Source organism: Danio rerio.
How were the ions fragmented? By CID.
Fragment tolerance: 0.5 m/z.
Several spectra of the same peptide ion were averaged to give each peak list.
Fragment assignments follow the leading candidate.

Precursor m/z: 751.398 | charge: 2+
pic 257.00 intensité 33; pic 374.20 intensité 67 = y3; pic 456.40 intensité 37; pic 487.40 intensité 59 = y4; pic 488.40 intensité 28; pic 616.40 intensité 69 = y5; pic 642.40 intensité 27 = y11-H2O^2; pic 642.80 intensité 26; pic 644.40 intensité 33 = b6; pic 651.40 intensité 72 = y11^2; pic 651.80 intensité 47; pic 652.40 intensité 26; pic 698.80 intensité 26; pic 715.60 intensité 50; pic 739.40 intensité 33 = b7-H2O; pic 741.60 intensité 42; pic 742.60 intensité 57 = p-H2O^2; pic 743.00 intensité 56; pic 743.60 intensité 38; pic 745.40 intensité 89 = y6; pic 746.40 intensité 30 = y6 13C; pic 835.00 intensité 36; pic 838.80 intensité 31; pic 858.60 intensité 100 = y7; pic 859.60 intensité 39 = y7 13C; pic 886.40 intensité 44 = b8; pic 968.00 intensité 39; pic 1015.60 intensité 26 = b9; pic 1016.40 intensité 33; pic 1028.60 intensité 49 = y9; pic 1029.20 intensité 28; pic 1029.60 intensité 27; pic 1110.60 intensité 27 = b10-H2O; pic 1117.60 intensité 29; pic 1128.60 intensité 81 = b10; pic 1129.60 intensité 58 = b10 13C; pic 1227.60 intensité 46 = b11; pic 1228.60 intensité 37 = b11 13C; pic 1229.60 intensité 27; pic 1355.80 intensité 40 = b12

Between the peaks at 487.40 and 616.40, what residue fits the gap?
The difference is 129.00, which corresponds to glutamate (E), residue mass 129.04.

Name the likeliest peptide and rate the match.
- AEWSGLLEELVQK (prob. 99%)

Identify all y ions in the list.
y3, y4, y5, y6, y7, y9 and y11.

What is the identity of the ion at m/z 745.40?
The identity of the m/z 745.40 peak is y6: the last 6 residues (EELVQK), charge 1+.

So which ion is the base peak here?
It is y7 at m/z 858.60: the last 7 residues (LEELVQK), charge 1+.